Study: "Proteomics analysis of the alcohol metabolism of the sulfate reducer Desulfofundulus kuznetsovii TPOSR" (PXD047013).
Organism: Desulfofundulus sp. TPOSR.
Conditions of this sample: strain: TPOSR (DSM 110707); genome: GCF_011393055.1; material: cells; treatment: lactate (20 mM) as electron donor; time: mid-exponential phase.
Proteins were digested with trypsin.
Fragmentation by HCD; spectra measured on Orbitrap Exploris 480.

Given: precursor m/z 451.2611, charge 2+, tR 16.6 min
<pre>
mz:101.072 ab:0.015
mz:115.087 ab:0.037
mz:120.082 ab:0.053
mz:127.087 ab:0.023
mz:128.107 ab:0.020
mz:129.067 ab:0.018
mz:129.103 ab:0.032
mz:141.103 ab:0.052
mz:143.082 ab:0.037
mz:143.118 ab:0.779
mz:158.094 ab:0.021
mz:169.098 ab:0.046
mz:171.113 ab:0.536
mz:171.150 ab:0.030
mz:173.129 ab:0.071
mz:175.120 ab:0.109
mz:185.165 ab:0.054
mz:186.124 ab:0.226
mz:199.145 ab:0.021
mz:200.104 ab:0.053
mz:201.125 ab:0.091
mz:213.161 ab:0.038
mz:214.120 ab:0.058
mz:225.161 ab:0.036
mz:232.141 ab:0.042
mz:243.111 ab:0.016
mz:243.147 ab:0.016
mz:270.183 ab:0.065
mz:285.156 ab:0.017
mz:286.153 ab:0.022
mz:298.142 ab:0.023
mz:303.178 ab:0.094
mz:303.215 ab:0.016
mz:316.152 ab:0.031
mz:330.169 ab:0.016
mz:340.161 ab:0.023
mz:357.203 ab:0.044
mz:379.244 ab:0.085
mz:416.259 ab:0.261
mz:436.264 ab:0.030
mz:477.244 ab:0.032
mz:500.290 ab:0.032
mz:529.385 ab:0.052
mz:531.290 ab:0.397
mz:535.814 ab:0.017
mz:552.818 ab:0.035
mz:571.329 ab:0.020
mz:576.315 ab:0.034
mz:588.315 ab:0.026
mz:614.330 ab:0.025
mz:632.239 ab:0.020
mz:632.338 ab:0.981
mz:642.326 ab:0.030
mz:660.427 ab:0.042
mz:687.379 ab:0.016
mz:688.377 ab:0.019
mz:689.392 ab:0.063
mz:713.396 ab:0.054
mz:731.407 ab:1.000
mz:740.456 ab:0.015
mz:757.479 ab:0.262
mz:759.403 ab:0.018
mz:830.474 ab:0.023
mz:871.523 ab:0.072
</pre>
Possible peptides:
* AVVTDLAGR - 99%
PTMs: none; Elemental formula: C38H68N12O13; Calculated monoisotopic mass: 900.5029 Da; Precursor error: +5.3 ppm; Share of listed intensity explained: 73%; Cleavages seen: 8 of 8; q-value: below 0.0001; Measured neutral mass: 900.508 Da; Order not fixed by the main ion series: none
Assignments:
  101.07 internal AG-CO
  129.07 internal AG
  143.12 a2
  158.09 y1-NH3
  171.11 b2
  171.15 internal VV-CO
  173.13 internal VT-CO
  175.12 y1
  199.15 internal VV
  201.13 internal VT
  232.14 y2
  270.18 b3
  286.15 y3-NH3
  298.14 internal VTD-H2O
  303.18 y3
  316.15 internal VTD
  330.17 internal TDL
  357.20 y7-H2O^2
  416.26 y4
  531.29 y5
  614.33 y6-H2O
  632.34 y6
  713.40 y7-H2O
  731.41 y7
  830.47 y8